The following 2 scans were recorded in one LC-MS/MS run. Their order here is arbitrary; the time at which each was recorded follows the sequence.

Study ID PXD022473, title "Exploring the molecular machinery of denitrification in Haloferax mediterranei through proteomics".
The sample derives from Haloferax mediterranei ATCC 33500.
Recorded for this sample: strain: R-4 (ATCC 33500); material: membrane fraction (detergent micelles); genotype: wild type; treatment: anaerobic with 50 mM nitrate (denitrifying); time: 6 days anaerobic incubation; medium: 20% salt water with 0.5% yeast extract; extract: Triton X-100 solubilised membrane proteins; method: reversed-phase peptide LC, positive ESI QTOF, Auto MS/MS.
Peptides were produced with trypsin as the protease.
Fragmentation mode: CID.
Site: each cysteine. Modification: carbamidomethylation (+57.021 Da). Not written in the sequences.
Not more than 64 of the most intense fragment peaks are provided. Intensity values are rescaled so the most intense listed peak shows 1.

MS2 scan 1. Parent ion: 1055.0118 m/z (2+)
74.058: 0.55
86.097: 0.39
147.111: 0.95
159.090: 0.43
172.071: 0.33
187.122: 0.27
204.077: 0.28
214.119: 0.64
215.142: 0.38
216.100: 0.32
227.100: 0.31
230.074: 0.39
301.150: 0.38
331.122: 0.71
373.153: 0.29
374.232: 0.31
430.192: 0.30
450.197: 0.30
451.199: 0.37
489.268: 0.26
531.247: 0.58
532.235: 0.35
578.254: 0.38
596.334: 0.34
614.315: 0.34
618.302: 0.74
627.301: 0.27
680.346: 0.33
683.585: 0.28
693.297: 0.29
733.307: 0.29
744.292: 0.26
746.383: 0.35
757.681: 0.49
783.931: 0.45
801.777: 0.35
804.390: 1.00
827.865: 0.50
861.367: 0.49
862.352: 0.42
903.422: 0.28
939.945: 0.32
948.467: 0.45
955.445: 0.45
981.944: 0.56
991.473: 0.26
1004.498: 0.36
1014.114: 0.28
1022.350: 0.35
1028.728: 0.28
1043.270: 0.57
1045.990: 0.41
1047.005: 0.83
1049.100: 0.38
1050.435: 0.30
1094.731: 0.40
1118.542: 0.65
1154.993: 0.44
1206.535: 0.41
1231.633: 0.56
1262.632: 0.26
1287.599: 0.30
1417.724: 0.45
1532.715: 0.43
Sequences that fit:
1) VNN[Deamidated]TFDSVLNTVWEDNLK, probability 95%
Marked peaks: 86.097 = imm. L/I, 147.111 = y1+, 159.090 = imm. W, 214.119 = b2+, 301.150 = a3+, 331.122 = int. NN[Deamidated]T, 374.232 = y3+, 430.192 = b4+, 489.268 = y4+, 618.302 = y5+, 804.390 = y6+, 861.367 = b8-NH3+, 939.945 = y16-NH3++, 948.467 = y16++, 991.473 = b9+, 1004.498 = y8+, 1045.990 = precursor-H2O++, 1118.542 = y9+, 1231.633 = y10+, 1287.599 = b12-H2O+, 1417.724 = y12+
RT (min): 104.4

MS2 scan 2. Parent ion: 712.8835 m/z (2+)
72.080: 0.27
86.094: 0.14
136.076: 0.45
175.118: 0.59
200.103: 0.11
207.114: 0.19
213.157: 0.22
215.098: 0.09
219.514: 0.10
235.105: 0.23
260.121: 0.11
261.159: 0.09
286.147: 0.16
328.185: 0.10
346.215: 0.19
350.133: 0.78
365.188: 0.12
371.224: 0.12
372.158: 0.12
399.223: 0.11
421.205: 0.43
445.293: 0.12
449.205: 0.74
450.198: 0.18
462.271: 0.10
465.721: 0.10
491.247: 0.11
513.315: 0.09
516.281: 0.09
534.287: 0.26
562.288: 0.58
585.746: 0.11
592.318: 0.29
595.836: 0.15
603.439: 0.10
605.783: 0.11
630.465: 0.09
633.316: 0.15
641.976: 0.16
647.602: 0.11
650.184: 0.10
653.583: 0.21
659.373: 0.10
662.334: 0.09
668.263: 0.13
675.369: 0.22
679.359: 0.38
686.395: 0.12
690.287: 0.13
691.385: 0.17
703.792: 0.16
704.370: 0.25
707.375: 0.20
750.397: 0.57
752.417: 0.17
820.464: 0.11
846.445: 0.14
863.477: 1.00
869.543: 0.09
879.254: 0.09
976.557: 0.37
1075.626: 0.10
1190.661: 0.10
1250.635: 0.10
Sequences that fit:
1) YADVILASM[Oxidation]VK[Carbamyl]R, probability 90%
Marked peaks: 72.080 = imm. V, 86.094 = imm. L/I, 136.076 = imm. Y, 175.118 = y1+, 207.114 = a2+, 213.157 = int. VI, 235.105 = b2+, 328.185 = int. DVI, 346.215 = y2+, 350.133 = b3+, 399.223 = int. ADVI, 421.205 = a4+, 445.293 = y3+, 449.205 = b4+, 534.287 = a5+, 562.288 = b5+, 592.318 = y4+, 595.836 = y10++, 662.334 = y5-NH3+, 675.369 = b6+, 679.359 = y5+, 686.395 = y6-CH4SO+, 704.370 = precursor-NH3++, 750.397 = y6+, 846.445 = y7-NH3+, 863.477 = y7+, 976.557 = y8+, 1075.626 = y9+, 1190.661 = y10+, 1250.635 = b11+
RT (min): 57.5